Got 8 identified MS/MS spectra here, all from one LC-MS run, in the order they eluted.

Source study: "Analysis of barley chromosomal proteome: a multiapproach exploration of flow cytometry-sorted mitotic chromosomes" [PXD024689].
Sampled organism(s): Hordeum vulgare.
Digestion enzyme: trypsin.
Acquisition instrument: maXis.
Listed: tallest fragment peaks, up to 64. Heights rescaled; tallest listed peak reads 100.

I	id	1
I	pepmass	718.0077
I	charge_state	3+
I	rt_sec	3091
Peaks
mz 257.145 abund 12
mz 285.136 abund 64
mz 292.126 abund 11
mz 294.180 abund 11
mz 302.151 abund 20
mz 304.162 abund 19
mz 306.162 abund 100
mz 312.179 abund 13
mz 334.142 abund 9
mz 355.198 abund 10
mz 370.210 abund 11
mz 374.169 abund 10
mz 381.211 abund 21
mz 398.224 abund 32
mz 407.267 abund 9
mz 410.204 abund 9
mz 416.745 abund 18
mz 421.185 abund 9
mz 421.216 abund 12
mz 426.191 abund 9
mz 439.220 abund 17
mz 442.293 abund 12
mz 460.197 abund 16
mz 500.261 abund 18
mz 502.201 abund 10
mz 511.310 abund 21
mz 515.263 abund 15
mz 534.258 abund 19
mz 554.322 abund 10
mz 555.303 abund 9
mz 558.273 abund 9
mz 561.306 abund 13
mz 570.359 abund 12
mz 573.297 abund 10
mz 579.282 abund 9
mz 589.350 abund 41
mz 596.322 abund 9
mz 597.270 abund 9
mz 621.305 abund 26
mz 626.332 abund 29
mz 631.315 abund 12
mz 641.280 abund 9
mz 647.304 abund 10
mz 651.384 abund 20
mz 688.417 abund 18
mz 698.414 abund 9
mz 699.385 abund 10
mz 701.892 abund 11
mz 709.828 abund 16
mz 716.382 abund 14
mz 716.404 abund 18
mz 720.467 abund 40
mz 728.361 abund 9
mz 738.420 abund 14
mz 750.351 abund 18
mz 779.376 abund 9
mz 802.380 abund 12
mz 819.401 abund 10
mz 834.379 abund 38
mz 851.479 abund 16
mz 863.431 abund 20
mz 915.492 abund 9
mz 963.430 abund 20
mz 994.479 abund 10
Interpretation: HFILDEC(+57.02)DKMLESLDMR, 0.99
Molecular formula: C91H146N24O30S3
Calculated mass: 2150.9799 Da
Mass error: +9.9 ppm
Matched intensity: 33%
Source protein: RNA helicase (LOC123452774, A0A8I6WZ89)
Protein's organism: Hordeum vulgare
Residues the ladder does not order: H1-F2, E6-K9, S13-L14, M16-R17
Ions assigned:
| m/z | ion |
|---|---|
| 306.162 | y2+ |
| 421.185 | y3+ |
| 621.305 | y5+ |
| 750.351 | y6+ |
| 863.431 | y7+ |
| 994.479 | y8+ |
| 285.136 | b2+ |
| 398.224 | b3+ |
| 511.310 | b4+ |
| 626.332 | b5+ |
| 302.151 | y5-H2O++ |
| 257.145 | a2+ |

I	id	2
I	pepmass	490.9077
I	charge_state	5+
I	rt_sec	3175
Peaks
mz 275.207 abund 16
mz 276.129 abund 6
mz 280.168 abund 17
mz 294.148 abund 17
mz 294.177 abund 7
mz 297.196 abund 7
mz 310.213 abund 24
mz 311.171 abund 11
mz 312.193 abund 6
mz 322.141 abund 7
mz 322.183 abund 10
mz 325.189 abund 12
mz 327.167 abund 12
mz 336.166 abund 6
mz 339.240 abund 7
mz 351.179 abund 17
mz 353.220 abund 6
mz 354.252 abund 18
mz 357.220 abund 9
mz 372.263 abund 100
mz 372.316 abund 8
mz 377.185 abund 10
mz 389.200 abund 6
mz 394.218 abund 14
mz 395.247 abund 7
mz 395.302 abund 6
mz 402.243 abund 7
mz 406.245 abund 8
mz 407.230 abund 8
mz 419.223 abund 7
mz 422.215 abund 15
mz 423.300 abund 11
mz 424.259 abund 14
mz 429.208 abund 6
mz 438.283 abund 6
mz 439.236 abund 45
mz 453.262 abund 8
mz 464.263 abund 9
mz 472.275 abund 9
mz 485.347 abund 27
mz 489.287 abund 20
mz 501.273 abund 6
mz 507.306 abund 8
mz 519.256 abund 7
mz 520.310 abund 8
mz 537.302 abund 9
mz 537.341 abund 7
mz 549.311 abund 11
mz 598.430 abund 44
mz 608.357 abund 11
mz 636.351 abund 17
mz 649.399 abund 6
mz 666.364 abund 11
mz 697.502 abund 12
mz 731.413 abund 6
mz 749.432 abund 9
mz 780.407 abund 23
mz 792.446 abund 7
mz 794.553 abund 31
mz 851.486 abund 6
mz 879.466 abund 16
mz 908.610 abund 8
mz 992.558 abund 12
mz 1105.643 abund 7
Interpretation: LLSGVTIAHGGVIPNINPVLLPKK, 0.90
Molecular formula: C114H196N30O29
Calculated mass: 2449.4785 Da
Mass error: +9.6 ppm
Matched intensity: 42%
Source protein: Histone H2A (LOC123448093, A0A8I6WGR4)
Protein's organism: Hordeum vulgare
Residues the ladder does not order: L1-V12, I13-N17
Ions assigned:
| m/z | ion |
|---|---|
| 275.207 | y2+ |
| 372.263 | y3+ |
| 485.347 | y4+ |
| 598.430 | y5+ |
| 697.502 | y6+ |
| 794.553 | y7+ |
| 1105.643 | b12+ |
| 354.252 | y3-H2O+ |
| 353.220 | b4-H2O+ |
| 310.213 | internal VIP |
| 311.171 | internal NPV |
| 325.189 | internal IPN |
| 339.240 | internal LPK |
| 351.179 | internal HGGV |
| 423.300 | internal PVLL |
| 424.259 | internal VIPN |

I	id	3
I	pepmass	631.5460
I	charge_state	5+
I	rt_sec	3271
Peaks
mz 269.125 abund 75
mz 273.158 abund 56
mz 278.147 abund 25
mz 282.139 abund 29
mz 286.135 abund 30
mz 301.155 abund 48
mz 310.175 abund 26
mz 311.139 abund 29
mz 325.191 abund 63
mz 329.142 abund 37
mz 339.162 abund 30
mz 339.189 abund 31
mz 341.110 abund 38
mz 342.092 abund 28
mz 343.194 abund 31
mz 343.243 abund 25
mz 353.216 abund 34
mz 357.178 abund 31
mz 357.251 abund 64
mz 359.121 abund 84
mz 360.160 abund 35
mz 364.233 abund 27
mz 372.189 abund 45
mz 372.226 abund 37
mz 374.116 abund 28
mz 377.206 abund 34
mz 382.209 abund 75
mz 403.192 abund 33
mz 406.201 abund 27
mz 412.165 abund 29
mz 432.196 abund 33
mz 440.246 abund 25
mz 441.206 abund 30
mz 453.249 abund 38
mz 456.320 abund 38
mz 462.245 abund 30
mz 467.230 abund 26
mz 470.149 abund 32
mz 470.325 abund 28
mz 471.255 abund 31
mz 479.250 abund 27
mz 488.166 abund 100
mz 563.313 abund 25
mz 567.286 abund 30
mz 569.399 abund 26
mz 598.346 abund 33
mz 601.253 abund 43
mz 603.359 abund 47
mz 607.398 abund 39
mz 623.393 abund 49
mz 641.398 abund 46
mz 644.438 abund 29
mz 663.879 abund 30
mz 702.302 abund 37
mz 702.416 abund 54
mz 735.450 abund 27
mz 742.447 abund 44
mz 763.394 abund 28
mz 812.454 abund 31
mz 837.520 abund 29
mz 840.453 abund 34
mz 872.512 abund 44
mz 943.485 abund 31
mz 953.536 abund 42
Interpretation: NDEELTKLLGGATIASGGVMPNIHQHLLPK, 0.90
Molecular formula: C138H229N39O43S
Calculated mass: 3152.6652 Da
Mass error: +9.0 ppm
Matched intensity: 32%
Source protein: Histone H2A (LOC123425799, F2D4K3)
Protein's organism: Hordeum vulgare
Residues the ladder does not order: N1-E3, K7-L8, L9-I23, L28-K30
Ions assigned:
| m/z | ion |
|---|---|
| 357.251 | y3+ |
| 470.325 | y4+ |
| 607.398 | y5+ |
| 735.450 | y6+ |
| 872.512 | y7+ |
| 359.121 | b3+ |
| 488.166 | b4+ |
| 601.253 | b5+ |
| 702.302 | b6+ |
| 943.485 | b8+ |
| 341.110 | b3-H2O+ |
| 342.092 | b3-NH3+ |
| 470.149 | b4-H2O+ |
| 301.155 | internal SGGV |
| 325.191 | internal PNI |
| 364.233 | internal HLL |
| 456.320 | internal LTKL |

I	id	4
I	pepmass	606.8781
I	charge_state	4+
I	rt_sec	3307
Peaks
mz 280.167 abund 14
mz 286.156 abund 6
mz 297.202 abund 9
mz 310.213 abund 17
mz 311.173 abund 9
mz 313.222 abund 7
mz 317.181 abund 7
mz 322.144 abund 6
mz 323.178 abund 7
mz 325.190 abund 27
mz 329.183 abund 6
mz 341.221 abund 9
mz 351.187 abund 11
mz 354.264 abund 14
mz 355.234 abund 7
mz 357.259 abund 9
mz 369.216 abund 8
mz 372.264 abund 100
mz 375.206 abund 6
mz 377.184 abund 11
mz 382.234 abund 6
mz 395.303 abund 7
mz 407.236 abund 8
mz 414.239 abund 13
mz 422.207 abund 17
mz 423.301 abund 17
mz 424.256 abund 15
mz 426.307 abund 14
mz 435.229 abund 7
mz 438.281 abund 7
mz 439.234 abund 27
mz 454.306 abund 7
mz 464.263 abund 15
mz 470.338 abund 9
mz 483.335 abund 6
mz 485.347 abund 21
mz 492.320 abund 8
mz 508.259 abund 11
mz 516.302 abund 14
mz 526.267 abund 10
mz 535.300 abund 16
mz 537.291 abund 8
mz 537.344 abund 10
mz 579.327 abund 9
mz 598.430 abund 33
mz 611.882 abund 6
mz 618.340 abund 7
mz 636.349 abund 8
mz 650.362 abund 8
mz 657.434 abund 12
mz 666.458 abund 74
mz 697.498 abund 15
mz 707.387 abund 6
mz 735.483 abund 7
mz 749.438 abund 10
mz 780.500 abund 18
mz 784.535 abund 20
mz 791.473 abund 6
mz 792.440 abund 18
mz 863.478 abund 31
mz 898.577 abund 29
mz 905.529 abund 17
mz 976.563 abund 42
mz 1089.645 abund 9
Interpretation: LLAGVTIAHGGVIPNINSVLLPKK, 0.90
Molecular formula: C112H194N30O29
Calculated mass: 2423.4628 Da
Mass error: +8.4 ppm
Matched intensity: 45%
Residues the ladder does not order: L1-G4, T6-V12, P14-I16, P22-K24
Ions assigned:
| m/z | ion |
|---|---|
| 372.264 | y3+ |
| 485.347 | y4+ |
| 598.430 | y5+ |
| 697.498 | y6+ |
| 784.535 | y7+ |
| 898.577 | y8+ |
| 611.882 | y11++ |
| 355.234 | b4+ |
| 454.306 | b5+ |
| 1089.645 | b12+ |
| 537.344 | b6-H2O+ |
| 905.529 | b19-NH3++ |
| 426.307 | a5+ |
| 310.213 | internal VIP |
| 325.190 | internal IPN |
| 329.183 | internal AGVT |
| 341.221 | internal LAGV |
| 414.239 | internal INSV |
| 423.301 | internal VLLP |
| 424.256 | internal VIPN |
| 439.234 | internal PNIN |
| 526.267 | internal PNINS |

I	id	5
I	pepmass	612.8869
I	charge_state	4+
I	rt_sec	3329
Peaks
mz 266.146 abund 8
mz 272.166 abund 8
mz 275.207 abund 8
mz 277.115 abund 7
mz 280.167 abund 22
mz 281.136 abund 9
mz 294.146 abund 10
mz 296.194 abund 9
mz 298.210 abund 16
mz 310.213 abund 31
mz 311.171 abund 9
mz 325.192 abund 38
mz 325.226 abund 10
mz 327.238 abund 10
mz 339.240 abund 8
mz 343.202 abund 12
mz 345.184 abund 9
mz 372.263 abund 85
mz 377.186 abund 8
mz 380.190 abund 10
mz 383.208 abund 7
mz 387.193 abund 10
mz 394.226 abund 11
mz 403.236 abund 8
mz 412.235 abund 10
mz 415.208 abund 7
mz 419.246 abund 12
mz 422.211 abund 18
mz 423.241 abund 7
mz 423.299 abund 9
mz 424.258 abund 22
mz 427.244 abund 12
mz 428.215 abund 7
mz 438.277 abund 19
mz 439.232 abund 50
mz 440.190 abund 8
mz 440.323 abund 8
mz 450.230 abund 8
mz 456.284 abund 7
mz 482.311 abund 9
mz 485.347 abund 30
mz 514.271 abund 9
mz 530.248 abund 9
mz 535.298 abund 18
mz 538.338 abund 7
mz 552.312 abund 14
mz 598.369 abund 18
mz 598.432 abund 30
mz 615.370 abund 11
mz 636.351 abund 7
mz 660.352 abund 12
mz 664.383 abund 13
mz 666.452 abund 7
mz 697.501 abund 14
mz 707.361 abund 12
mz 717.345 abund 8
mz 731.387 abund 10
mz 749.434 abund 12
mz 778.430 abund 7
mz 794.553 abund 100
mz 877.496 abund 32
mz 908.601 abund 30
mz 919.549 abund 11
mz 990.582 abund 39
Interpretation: LLAGITIAHGGVIPNINPVLLPKK, 0.90
Molecular formula: C115H198N30O28
Calculated mass: 2447.4992 Da
Mass error: +7.9 ppm
Matched intensity: 45%
Residues the ladder does not order: L1-A3, G4-G11, V12-I16
Ions assigned:
| m/z | ion |
|---|---|
| 275.207 | y2+ |
| 372.263 | y3+ |
| 485.347 | y4+ |
| 598.432 | y5+ |
| 697.501 | y6+ |
| 794.553 | y7+ |
| 908.601 | y8+ |
| 482.311 | y13+++ |
| 298.210 | b3+ |
| 310.213 | internal VIP |
| 311.171 | internal NPV |
| 339.240 | internal LPK |
| 343.202 | internal AGIT |
| 423.299 | internal PVLL |
| 424.258 | internal VIPN |
| 439.232 | internal PNIN |

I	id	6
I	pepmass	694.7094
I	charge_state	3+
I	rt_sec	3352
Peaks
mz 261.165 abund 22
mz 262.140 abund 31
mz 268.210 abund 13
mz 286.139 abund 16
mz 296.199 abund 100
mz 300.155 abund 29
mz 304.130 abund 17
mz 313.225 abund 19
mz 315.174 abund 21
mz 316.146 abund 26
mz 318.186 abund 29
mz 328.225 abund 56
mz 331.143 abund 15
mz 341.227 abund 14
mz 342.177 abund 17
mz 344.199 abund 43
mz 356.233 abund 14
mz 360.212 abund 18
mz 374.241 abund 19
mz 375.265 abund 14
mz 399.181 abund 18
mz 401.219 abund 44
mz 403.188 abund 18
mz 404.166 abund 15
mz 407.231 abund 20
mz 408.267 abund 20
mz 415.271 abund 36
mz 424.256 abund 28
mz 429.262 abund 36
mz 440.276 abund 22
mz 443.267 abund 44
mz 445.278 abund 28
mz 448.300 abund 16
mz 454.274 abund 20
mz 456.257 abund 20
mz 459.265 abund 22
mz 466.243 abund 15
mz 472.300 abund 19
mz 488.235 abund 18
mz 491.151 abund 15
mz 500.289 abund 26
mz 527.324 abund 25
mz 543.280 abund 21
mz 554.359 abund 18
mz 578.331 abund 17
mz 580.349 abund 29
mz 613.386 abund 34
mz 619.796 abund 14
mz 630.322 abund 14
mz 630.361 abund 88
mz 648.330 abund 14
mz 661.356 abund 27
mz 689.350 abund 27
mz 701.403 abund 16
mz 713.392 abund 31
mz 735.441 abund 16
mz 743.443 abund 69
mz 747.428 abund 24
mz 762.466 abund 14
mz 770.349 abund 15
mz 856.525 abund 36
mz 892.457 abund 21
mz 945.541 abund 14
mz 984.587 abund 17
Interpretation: VPVFGIC(+57.02)MGHQLIGQALGGK, 0.90
Molecular formula: C93H152N26O24S2
Calculated mass: 2081.0914 Da
Mass error: +7.2 ppm
Matched intensity: 35%
Source protein: Carbamoyl phosphate synthase small chain, chloroplastic (LOC123394976, A0A8I6XZY2)
Protein's organism: Hordeum vulgare
Residues the ladder does not order: V1-V3, I6-H10, G14-Q15, L17-K20
Ions assigned:
| m/z | ion |
|---|---|
| 374.241 | y4+ |
| 445.278 | y5+ |
| 630.361 | y7+ |
| 743.443 | y8+ |
| 856.525 | y9+ |
| 984.587 | y10+ |
| 296.199 | b3+ |
| 443.267 | b4+ |
| 500.289 | b5+ |
| 356.233 | y4-H2O+ |
| 415.271 | a4+ |
| 331.143 | internal GIC(+57.02) |
| 344.199 | internal PVF |
| 401.219 | internal PVFG |

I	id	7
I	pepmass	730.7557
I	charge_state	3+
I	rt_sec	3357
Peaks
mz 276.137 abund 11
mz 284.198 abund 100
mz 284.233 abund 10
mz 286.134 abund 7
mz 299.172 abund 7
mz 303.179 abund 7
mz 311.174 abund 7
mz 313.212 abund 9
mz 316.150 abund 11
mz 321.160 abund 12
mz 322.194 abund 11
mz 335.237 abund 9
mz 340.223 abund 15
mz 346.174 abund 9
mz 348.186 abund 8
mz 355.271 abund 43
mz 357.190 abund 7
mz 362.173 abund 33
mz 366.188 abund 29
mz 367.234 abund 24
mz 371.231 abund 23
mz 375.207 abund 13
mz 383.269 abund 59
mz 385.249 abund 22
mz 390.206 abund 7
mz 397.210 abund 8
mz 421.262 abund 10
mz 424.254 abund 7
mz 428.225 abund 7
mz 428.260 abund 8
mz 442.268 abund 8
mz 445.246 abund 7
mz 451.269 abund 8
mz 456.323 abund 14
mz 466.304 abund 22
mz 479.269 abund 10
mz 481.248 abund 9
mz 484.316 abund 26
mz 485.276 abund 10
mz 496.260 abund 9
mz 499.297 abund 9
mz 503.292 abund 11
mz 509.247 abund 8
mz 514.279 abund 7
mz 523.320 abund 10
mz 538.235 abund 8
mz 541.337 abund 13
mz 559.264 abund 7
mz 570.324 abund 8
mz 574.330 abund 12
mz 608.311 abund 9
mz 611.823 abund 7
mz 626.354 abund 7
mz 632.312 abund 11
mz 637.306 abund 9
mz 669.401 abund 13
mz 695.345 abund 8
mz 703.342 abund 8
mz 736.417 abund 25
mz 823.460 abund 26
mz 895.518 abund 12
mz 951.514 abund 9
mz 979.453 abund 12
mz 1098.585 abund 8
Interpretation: VAIVTGGAGGIGAAVTAHLASLGAR, 0.90
Molecular formula: C95H164N30O29
Calculated mass: 2189.2280 Da
Mass error: +7.9 ppm
Matched intensity: 42%
Source protein: Predicted protein (LOC123410249, F2CT31)
Protein's organism: Hordeum vulgare
Residues the ladder does not order: V1-I3, G7-A8, G9-T16, A17-L19, S21-L22, G23-R25
Ions assigned:
| m/z | ion |
|---|---|
| 303.179 | y3+ |
| 503.292 | y5+ |
| 574.330 | y6+ |
| 895.518 | y9+ |
| 284.198 | b3+ |
| 383.269 | b4+ |
| 484.316 | b5+ |
| 541.337 | b6+ |
| 669.401 | b8+ |
| 466.304 | b5-H2O+ |
| 355.271 | a4+ |
| 456.323 | a5+ |
| 299.172 | internal AGGI |
| 371.231 | internal IVTG |
| 385.249 | internal AIVT |

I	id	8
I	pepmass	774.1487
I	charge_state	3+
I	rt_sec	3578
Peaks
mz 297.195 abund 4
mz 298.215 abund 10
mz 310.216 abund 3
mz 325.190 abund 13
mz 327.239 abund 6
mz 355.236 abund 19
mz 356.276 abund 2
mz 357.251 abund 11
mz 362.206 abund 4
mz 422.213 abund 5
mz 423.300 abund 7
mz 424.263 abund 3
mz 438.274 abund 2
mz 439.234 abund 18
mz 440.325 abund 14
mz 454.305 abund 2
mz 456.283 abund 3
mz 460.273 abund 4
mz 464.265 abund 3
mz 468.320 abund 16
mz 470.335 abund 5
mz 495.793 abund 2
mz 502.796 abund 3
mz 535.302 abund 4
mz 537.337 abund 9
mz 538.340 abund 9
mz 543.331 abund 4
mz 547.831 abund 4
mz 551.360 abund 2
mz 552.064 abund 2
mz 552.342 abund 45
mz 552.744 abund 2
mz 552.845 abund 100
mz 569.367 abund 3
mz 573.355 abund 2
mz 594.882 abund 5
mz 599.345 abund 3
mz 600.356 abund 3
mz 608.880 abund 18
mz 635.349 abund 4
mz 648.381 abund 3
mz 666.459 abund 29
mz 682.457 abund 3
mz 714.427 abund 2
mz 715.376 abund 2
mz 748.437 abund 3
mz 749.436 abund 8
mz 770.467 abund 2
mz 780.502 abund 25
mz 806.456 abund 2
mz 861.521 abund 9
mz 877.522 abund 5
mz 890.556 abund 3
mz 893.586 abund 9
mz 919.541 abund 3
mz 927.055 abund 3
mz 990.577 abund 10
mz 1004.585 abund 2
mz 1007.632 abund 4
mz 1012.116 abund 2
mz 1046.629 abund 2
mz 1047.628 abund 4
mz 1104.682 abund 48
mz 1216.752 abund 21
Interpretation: LLAGITIAHGGVIPNINPVLLPK, 0.99
Molecular formula: C109H186N28O27
Calculated mass: 2319.4042 Da
Mass error: +8.6 ppm
Matched intensity: 78%
Residues the ladder does not order: A8-H9, P18-V19, L21-K23
Ions assigned:
| m/z | ion |
|---|---|
| 357.251 | y3+ |
| 470.335 | y4+ |
| 666.459 | y6+ |
| 780.502 | y7+ |
| 893.586 | y8+ |
| 1007.632 | y9+ |
| 1104.682 | y10+ |
| 552.845 | y10++ |
| 927.055 | y18++ |
| 1012.116 | y20++ |
| 1047.628 | y21++ |
| 298.215 | b3+ |
| 355.236 | b4+ |
| 468.320 | b5+ |
| 569.367 | b6+ |
| 682.457 | b7+ |
| 890.556 | b9+ |
| 1004.585 | b11+ |
| 502.796 | b11++ |
| 552.342 | b12++ |
| 1216.752 | b13+ |
| 608.880 | b13++ |
| 714.427 | b15++ |
| 551.360 | b6-H2O+ |
| 543.331 | b12-H2O++ |
| 327.239 | a4+ |
| 440.325 | a5+ |
| 310.216 | internal VIP |
| 325.190 | internal IPN |
| 423.300 | internal PVLL |
| 438.274 | internal IPNI |
| 439.234 | internal PNIN |